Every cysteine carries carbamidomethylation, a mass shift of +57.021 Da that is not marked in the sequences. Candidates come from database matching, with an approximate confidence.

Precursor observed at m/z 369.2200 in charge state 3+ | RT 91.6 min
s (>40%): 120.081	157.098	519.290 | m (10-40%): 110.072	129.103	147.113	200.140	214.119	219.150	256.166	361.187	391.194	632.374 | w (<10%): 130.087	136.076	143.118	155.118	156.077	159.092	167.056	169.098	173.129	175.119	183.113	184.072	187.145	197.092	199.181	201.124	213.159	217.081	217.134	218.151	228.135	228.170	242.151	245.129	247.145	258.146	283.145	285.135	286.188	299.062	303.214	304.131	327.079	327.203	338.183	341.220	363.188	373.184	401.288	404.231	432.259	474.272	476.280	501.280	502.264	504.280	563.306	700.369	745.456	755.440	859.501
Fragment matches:
- y1, 147.11
- y2, 303.21
- y3, 432.26
- y4, 519.29
- y5, 632.37
- y6, 745.46
- y7, 859.50
- b2, 247.15
- b3, 361.19
- b4, 474.27
- y1-H2O, 129.10
- y1-NH3, 130.09
- y2-NH3, 286.19
- y4-H2O, 501.28
- y4-NH3, 502.26
- a2, 219.15
- int(IS-CO), 173.13
- int(IS-H2O), 183.11
- int(NL-CO), 200.14
- int(IS), 201.12
- int(VN), 214.12
- int(SE), 217.08
- int(NL), 228.14
- int(VNL), 327.20
- int(NLI), 341.22
- int(SER), 373.18
- imm. F, 120.08
Peptide: FVNLISERK
ID confidence: 90%
PTMs: none; Theoretical neutral mass: 1104.6291 Da; Explained intensity: 60%; Bonds covered: 7 of 8; Source protein: Ribosomal biogenesis protein LAS1L (LAS1L, Q9Y4W2); Species: Homo sapiens

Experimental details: Sample organism: Homo sapiens. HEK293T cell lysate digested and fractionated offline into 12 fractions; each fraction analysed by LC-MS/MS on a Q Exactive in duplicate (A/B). Sample details: strain: HEK293T; material: cells; method: Q Exactive, data-dependent MS/MS. Enzyme used for proteolysis: trypsin. Tandem mass spectra were obtained by HCD.